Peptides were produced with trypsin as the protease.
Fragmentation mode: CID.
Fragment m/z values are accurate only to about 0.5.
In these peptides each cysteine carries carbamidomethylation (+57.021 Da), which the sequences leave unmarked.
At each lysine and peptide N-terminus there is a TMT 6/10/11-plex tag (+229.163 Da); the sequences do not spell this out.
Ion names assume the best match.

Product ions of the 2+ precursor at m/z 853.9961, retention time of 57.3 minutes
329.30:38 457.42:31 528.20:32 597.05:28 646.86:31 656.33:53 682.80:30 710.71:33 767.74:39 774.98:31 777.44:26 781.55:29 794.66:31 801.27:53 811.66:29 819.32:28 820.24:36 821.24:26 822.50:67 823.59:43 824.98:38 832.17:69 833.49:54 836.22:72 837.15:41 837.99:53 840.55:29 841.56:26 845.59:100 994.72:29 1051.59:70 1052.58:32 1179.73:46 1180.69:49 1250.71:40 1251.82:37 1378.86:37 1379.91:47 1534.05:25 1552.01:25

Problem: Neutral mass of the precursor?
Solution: In daltons, 1705.978, from (m/z − 1.00728) × 2.

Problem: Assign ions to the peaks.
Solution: 994.72 -> y9, 1051.59 -> y10, 1179.73 -> y11, 1250.71 -> y12, 1378.86 -> y13, 329.30 -> b1, 457.42 -> b2, 528.20 -> b3, 656.33 -> b4, 597.05 -> b9(2+), 710.71 -> b12(2+), 840.55 -> y8-17, 833.49 -> b6-17, 1052.58 -> y10 iso1, 1251.82 -> y12 iso1

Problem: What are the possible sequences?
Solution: VQAQGHTLQVAGLR, almost certain

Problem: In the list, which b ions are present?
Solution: b1, b2, b3, b4, b9 and b12.

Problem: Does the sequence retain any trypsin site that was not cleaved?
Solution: No, none.